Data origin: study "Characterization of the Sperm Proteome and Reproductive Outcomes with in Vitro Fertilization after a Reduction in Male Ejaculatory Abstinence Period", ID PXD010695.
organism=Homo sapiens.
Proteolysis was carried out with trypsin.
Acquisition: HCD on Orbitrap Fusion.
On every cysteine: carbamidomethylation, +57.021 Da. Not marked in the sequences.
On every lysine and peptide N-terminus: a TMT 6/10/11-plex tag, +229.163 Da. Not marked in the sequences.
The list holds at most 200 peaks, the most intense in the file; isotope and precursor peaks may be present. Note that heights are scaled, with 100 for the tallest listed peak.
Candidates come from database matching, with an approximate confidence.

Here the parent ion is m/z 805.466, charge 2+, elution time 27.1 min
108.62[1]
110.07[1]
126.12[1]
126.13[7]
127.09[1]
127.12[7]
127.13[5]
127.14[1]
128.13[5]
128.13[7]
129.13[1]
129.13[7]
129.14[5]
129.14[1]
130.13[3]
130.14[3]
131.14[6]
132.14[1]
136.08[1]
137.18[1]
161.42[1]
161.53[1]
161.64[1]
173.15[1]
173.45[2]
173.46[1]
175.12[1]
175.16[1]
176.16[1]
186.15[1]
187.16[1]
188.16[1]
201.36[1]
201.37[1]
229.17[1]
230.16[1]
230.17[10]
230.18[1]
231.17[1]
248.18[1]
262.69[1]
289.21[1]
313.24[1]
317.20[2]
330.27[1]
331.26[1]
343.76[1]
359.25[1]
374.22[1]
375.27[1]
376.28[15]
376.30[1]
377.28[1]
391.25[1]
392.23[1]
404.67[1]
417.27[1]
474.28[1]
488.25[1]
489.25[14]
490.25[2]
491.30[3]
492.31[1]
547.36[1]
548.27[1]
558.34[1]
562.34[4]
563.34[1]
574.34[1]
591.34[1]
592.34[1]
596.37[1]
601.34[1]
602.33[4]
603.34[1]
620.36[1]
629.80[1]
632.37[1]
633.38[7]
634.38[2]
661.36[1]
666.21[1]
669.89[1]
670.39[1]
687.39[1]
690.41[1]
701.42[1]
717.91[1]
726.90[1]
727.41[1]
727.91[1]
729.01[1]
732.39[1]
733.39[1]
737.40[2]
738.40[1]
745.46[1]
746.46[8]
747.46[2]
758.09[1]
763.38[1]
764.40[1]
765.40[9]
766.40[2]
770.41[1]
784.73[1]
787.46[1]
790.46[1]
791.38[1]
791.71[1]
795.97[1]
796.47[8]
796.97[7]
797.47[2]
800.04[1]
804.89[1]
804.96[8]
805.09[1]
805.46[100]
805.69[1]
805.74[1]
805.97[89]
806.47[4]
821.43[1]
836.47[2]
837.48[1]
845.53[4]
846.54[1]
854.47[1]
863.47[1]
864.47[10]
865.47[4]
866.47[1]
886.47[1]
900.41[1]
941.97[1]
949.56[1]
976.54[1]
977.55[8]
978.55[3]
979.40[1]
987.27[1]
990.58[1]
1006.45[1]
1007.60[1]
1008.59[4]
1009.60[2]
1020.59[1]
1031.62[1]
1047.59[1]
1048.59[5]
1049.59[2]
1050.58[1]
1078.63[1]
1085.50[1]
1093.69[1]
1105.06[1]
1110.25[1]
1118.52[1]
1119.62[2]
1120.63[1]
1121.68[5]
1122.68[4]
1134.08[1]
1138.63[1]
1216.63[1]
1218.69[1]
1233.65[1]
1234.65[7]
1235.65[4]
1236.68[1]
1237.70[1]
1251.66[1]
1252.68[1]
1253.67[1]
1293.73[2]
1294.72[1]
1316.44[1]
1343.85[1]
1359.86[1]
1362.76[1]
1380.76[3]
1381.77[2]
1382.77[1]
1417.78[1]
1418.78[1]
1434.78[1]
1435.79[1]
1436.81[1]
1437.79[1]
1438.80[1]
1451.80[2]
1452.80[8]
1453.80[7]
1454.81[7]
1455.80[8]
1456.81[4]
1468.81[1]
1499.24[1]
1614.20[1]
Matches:
- SGDLYVLAADK: 0.99
Elemental formula: C67[13C]8H122N14[15N]2O22
Intensity explained: 79%
Backbone bonds with an ion: 10 of 10
Protein: Isoleucine--tRNA ligase, mitochondrial (IARS2, Q9NSE4)
Protein positions: 326-336
Species: Homo sapiens
Order not shown by the fragments: none
Peak annotations: 805.46 precursor^2+; 805.97 precursor^2+ 13C; 376.28 y1; 489.25 b3; 864.47 b6; 230.17 tag ion; 765.40 b5; 746.46 y5; 977.55 b7; 1234.65 b10; 127.12 tag reporter; 128.13 tag reporter; 126.13 tag reporter; 129.13 tag reporter; 633.38 y4; 131.14 tag reporter; 129.14 tag reporter; 1121.68 y8; 127.13 tag reporter; 1048.59 b8; 128.13 tag reporter; 845.53 y6; 602.33 b4; 1235.65 b10 13C; 562.34 y3; 1008.59 y7; 865.47 b6 13C; 806.47 precursor^2+ 13C2; 1122.68 y8 13C; 130.14 tag reporter; 130.13 tag reporter; 978.55 b7 13C; 491.30 y2; 1119.62 b9; 766.40 b5 13C; 747.46 y5 13C; 1049.59 b8 13C; 1293.73 y10; 490.25 b3 13C; 836.47 a6; 737.40 a5; 634.38 y4 13C; 1009.60 y7 13C; 317.20 b1; 377.28 y1 13C; 1120.63 b9 13C; 1294.72 y10 13C; 846.54 y6 13C; 603.34 b4 13C; 374.22 b2; 289.21 a1; 563.34 y3 13C; 949.56 a7; 492.31 y2 13C; 837.48 a6 13C; 231.17 tag ion 13C; 574.34 a4; 136.08 imm(Y); 738.40 a5 13C; 1218.69 y9-H2O; 990.58 y7-H2O; 474.28 y2-NH3; 866.47 b6 13C2; 129.13 tag reporter; 132.14 tag reporter 13C; 359.25 y1-NH3; 126.12 tag reporter; 1020.59 a8; 127.14 tag reporter; 1216.63 b10-H2O; 129.14 tag reporter